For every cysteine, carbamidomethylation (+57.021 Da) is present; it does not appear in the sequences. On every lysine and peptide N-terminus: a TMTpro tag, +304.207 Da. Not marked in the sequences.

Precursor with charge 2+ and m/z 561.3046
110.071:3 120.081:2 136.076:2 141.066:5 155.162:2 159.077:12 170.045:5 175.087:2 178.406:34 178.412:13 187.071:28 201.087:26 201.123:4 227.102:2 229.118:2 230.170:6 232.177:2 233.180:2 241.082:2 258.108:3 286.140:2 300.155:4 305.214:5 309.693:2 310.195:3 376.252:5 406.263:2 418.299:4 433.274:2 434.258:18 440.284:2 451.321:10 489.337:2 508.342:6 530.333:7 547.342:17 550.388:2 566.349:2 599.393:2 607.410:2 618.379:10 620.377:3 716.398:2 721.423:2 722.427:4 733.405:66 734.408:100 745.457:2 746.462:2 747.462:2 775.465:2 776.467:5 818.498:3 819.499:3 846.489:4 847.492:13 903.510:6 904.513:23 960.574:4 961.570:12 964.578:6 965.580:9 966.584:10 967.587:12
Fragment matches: 434.258: b1; 547.342: b2; 618.379: b3; 733.405: b4; 846.489: b5; 903.510: b6; 201.087: y2-H2O; 258.108: y3-H2O; 406.263: a1; 818.498: a5; 286.140: internal DLG; 300.155: internal IAD; 305.214: cleaved tag; 819.499: a5 iso1
Call: EIADLGEA 0.98
Mods: only the fixed ones; Elemental formula: C42[13C]7H81N9[15N]2O18; Calculated monoisotopic mass: 1120.5937 Da; Precursor mass error: +0.9 ppm; Share of listed intensity explained: 31%; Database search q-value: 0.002; Species: Homo sapiens; Neutral mass: 1120.595 Da; Stretches of unproven order: E7-A8

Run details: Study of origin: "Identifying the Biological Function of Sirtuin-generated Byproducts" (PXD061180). Organism(s): Homo sapiens. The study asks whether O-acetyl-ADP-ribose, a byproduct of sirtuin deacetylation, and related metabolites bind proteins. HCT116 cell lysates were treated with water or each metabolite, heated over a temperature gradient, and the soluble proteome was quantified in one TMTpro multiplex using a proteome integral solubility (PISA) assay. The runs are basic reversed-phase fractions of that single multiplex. Sample details: strain: HCT116; material: cell lysate; extract: soluble fraction after 48-58 °C heat gradient; multiplexed treatments: water control, O-acetyl-ADP-ribose, ADP-ribose, nicotinamide, NAD, AMP (1 mM each). Protein cleavage by trypsin. The measurements used Orbitrap Fusion Lumos as the mass spectrometer and HCD for fragmentation.